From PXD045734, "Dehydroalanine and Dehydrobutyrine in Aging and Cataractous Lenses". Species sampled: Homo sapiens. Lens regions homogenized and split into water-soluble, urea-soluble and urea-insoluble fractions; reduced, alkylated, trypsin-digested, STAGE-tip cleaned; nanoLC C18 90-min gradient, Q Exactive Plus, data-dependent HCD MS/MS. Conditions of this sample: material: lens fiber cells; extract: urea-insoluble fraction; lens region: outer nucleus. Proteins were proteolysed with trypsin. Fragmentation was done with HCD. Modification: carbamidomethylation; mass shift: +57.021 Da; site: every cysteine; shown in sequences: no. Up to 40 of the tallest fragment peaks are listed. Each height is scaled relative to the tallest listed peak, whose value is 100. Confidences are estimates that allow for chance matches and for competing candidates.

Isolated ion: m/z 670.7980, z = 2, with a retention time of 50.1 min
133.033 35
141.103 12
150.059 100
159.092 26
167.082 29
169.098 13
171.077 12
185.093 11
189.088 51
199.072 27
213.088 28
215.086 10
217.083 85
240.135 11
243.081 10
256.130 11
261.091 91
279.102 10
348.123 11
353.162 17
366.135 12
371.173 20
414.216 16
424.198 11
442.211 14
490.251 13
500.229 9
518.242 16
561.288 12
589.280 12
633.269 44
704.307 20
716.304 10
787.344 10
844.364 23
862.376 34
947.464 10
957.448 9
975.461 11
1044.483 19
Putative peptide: APSWFDTGLSEM
Match confidence: almost certain
Mass error: +4.5 ppm; Cleavages seen: 9 of 11; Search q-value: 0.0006; Source protein: Alpha-crystallin B chain (CRYAB, P02511); Protein positions: 57-68; Observed mass: 1339.581 Da; Termini: one end was not made by the enzyme; Order not fixed by the main ion series: A1-P2, T7-G8
Assigned peaks:
150.06 y1
261.09 y2-H2O
217.08 internal DT
189.09 internal DT-CO
633.27 internal PSWFD
862.38 b8
167.08 internal PS-H2O
199.07 internal DT-H2O
159.09 imm W
844.36 b8-H2O
704.31 b6
371.17 internal PSW
1044.48 b10-H2O
353.16 internal PSW-H2O
414.22 a4
518.24 internal PSWF
442.21 b4
169.10 b2
141.10 a2
589.28 b5
366.14 y3
561.29 a5
185.09 internal PS
424.20 b4-H2O
975.46 b9
348.12 y3-H2O
256.13 b3
947.46 a9
279.10 y2
787.34 b7-H2O
957.45 b9-H2O